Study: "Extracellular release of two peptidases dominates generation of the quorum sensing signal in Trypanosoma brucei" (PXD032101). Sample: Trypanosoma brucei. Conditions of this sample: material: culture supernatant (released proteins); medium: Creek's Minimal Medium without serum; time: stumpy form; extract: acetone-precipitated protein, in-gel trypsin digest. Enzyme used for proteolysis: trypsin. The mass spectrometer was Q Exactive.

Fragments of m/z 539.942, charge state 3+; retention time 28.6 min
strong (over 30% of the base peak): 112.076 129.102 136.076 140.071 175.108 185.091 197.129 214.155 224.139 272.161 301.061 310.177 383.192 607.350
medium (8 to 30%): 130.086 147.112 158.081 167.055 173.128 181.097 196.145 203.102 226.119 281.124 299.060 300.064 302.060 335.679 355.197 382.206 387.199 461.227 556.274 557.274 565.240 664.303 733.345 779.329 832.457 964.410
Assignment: ETPSEKNPQPTVYK
Assignment confidence: very likely, 90%
Competing matches: none
Chemical formula: C71H112N18O25
Share of listed intensity explained: 29%
Backbone bonds with an ion: 4 of 13
Protein match: 60S ribosomal protein L18a (Tb10.70.3510, Q382C4)
Location: 15-28
Protein's organism: Trypanosoma brucei
Neutral mass: 1616.804 Da
Order taken from the database: E1-N7, P8-Q9, P10-V12
Fragment matches: {"y1+": 147.11, "y2+": 310.18, "y5+": 607.35, "y7+": 832.46, "y1-H2O+": 129.10, "y1-NH3+": 130.09, "a2+": 203.10, "PSEKN internal": 556.27, "imm Y": 136.08}